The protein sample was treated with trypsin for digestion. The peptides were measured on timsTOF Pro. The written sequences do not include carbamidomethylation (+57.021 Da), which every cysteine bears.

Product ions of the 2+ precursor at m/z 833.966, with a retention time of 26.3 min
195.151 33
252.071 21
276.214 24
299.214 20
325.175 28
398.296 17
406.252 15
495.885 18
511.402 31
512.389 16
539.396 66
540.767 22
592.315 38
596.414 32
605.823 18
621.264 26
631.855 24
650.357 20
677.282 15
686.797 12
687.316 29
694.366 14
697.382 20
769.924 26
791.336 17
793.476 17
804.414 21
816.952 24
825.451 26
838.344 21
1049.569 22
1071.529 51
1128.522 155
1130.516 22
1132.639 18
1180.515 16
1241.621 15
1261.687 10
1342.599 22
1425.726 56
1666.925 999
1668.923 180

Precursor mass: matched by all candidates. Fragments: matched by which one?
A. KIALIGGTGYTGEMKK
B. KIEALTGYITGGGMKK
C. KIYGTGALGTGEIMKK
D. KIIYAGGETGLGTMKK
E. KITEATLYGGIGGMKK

KIALIGGTGYTGEMKK, listed as A.

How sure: 99%
Explained peaks: 406.252 is y3; 511.402 is a5; 539.396 is b5; 592.315 is y5; 596.414 is b6; 769.924 is y15++; 825.451 is precursor-NH3++; 1071.529 is y10; 1128.522 is y11; 1132.639 is b12; 1241.621 is y12; 1261.687 is b13; 1425.726 is y14; 1666.925 is precursor